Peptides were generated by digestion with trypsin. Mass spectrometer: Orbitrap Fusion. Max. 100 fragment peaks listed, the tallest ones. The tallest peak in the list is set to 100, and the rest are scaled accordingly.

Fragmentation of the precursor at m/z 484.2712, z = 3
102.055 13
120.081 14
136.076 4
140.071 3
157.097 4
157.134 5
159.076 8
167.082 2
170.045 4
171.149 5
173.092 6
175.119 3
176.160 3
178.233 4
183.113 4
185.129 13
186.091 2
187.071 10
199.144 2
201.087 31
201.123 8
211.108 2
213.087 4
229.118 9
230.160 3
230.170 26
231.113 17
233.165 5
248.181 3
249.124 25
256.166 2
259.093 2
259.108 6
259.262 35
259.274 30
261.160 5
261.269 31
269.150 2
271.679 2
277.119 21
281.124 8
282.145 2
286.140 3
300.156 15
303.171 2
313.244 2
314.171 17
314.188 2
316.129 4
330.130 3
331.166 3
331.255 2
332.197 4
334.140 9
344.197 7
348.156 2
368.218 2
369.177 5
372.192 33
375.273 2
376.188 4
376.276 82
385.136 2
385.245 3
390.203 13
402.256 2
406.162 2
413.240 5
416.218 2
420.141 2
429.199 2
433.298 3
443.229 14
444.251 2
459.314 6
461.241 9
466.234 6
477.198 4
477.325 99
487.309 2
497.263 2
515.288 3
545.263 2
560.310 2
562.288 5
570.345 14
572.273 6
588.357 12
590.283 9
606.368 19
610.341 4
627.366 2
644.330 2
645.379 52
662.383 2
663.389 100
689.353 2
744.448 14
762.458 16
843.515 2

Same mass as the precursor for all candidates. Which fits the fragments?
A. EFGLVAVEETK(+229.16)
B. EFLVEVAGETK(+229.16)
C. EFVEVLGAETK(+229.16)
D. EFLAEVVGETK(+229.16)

D = EFLAEVVGETK(+229.16). A count of matched b and y ions gives 5 for A, 7 for B, 5 for C and 11 for D.

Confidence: 0.99
Fragment assignments: y1 = 376.276, y2 = 477.325, y3 = 606.368, y4 = 663.389, y4(2+) = 332.197, y5 = 762.458, b2 = 277.119, b3 = 390.203, b4 = 461.241, b5 = 590.283, b6 = 689.353, y2-18 = 459.314, y2-18(2+) = 230.160, y3-18 = 588.357, y4-18 = 645.379, y5-18 = 744.448, y6-18 = 843.515, b2-18 = 259.108, b3-18 = 372.192, b4-18 = 443.229, b5-18 = 572.273, a1 = 102.055, a2 = 249.124, a5 = 562.288, int. VG = 157.097, int. LA-28 = 157.134, int. GE-28 = 159.076, int. VV-28 = 171.149, int. AE-28 = 173.092, int. LA = 185.129, int. GE = 187.071, int. VV = 199.144, int. AE = 201.087, int. EV-28 = 201.123, int. EV-18 = 211.108, int. EV = 229.118, int. FL-28 = 233.165, int. VVG = 256.166, int. FL = 261.160, int. AEV-18 = 282.145, int. VGE = 286.140, int. AEV = 300.156, int. LAE = 314.171, int. LAEV = 413.240, F immonium = 120.081, intact tag = 230.170